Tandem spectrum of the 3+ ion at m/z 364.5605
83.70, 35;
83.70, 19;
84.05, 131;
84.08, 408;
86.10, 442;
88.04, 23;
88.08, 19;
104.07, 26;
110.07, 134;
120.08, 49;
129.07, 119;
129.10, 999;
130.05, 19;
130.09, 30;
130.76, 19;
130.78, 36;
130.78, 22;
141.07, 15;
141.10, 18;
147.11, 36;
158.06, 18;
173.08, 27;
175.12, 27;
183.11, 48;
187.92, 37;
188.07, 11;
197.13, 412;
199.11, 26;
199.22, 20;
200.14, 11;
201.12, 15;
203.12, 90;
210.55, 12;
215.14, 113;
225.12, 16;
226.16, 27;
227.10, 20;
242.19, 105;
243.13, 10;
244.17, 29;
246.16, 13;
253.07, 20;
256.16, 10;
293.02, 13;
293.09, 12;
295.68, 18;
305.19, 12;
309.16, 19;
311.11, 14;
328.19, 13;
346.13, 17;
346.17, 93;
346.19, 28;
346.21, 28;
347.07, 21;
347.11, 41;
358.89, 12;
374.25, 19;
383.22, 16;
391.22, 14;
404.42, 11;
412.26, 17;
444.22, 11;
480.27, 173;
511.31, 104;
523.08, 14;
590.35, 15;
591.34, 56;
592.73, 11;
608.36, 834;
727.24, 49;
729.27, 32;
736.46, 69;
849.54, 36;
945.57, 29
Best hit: EILKPHRAK
Match probability: 99%
Other possibilities: none found
Modifications: none; Chemical formula: C49H86N16O12; Mass error: -1.3 ppm; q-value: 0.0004; From protein: Zinc finger protein 79 (ZNF79, Q15937); Protein positions: 183-191; Taxon: Homo sapiens; Precursor neutral mass: 1090.660 Da; Residues the ladder does not order: E1-I2, R7-A8
Assigned peaks: y1 at 147.11, y3 at 374.25, y4 at 511.31, y4^2 at 256.16, y5 at 608.36, y6 at 736.46, y6^3 at 246.16, y7 at 849.54, b2 at 243.13, b8 at 945.57, y1-H2O at 129.10, y1-NH3 at 130.09, y2-H2O at 200.14, y2-NH3 at 201.12, y5-NH3 at 591.34, b2-H2O at 225.12, a2 at 215.14, PHR internal at 391.22, immonium E-H2O at 84.05, immonium K-NH3 at 84.08, immonium L/I at 86.10, immonium H at 110.07

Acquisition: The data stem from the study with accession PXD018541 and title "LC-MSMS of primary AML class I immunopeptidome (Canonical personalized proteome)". Sampled organism(s): Homo sapiens. The samples were not digested with a protease. Spectra were acquired on Q Exactive HF.